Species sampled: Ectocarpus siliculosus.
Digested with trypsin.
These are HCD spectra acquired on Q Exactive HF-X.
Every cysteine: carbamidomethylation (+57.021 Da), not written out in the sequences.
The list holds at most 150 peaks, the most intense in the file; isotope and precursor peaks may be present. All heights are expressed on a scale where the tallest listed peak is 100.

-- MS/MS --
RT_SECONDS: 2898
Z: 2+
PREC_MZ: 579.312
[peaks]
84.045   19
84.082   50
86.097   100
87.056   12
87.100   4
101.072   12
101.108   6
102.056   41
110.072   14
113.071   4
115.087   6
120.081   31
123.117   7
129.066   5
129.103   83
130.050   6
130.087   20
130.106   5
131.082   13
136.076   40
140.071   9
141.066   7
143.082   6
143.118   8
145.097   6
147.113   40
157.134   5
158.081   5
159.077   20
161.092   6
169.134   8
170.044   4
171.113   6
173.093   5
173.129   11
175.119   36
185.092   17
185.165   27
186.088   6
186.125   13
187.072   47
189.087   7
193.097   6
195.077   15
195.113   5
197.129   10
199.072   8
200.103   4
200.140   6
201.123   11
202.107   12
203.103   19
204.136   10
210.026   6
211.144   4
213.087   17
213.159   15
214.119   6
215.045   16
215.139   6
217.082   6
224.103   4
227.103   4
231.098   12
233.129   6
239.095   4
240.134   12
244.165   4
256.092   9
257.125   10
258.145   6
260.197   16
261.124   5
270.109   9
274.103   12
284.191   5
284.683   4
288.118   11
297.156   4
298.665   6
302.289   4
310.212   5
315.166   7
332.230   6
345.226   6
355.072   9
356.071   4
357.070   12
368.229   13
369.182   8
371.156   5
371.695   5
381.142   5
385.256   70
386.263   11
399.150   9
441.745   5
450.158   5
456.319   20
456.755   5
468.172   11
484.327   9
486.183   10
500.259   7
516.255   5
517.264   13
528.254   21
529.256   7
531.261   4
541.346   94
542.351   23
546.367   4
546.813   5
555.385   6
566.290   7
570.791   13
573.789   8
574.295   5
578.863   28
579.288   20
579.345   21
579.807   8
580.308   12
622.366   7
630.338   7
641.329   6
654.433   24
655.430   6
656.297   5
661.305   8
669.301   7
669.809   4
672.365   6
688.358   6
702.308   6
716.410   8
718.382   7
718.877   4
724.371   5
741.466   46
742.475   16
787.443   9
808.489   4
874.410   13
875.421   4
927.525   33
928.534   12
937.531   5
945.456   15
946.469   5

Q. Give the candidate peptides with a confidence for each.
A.
  ETGESIGVPIR (99%)

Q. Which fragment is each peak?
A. immonium L/I at 86.097; y5+ at 541.346; y3+ at 385.256; y7+ at 741.466; a1+ at 102.056; y1+ at 175.119; y9+ at 927.525; y6+ at 654.433; y5+ iso1 at 542.351; a2+ at 203.103; immonium E-H2O at 84.045; b2-H2O+ at 213.087; y7+ iso1 at 742.475; y3-NH3+ at 368.229; y9+ iso1 at 928.534; internal SIG-H2O at 240.134; b2+ at 231.098; internal GES at 274.103; y3+ iso1 at 386.263; b3+ at 288.118; b5-H2O+ at 486.183; internal GES-H2O at 256.092; b4-H2O+ at 399.150; b3-H2O+ at 270.109; y4+ at 484.327; internal SIG at 258.145; b7-H2O+ at 656.297; internal VPI at 310.212; immonium L/I iso1 at 87.100

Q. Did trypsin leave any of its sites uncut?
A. The peptide contains none.